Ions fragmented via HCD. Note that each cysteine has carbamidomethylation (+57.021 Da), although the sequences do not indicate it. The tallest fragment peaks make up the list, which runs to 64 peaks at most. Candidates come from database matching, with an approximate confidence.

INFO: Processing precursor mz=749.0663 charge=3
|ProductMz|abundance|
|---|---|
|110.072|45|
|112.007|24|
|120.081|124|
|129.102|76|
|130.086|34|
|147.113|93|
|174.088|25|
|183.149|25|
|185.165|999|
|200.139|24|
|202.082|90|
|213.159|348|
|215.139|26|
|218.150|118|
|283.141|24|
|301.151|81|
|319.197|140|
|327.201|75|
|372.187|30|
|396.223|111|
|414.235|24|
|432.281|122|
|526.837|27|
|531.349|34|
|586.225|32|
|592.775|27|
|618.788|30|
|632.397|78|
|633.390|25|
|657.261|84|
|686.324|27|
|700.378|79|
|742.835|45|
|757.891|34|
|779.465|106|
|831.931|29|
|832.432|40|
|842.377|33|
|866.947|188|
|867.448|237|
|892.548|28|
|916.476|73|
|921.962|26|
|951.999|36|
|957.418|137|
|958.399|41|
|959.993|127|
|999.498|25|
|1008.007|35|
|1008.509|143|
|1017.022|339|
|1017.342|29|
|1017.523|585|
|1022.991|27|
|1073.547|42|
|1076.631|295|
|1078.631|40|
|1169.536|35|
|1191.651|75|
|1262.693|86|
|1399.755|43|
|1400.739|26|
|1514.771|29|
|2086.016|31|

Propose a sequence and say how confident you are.
* VINSVAFDHADPSIFTVLTAK (99%)

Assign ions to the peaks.
imm(H) (110.072), imm(F) (120.081), y1-H2O (129.102), y1-NH3 (130.086), y1 (147.113), int NS-CO (174.088), a2 (185.165), y2-H2O (200.139), int NS (202.082), b2 (213.159), int LT (215.139), y2 (218.150), int NSV-H2O (283.141), int NSV (301.151), y3 (319.197), b3 (327.201), int NSVA (372.187), b4-H2O (396.223), b4 (414.235), y4 (432.281), y5 (531.349), y6 (632.397), y13^2 (700.378), y14^2 (757.891), y7 (779.465), y16^2 (866.947), y16^2 13C (867.448), y8 (892.548), y17^2 (916.476), y18^2 (959.993), y19-H2O^2 (1008.007), y19-NH3^2 (1008.509), y19^2 (1017.022), y19^2 13C (1017.523), y20^2 (1073.547), y10 (1076.631), y11 (1191.651), y12 (1262.693), y13 (1399.755), y14 (1514.771)

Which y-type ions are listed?
y1, y2, y3, y4, y5, y6, y7, y8, y10, y11, y12, y13, y14, y16, y17, y18, y19 and y20.

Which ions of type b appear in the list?
b2, b3 and b4.

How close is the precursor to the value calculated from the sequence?
The mass error is -0.9 ppm, as the calculated m/z is 749.0670.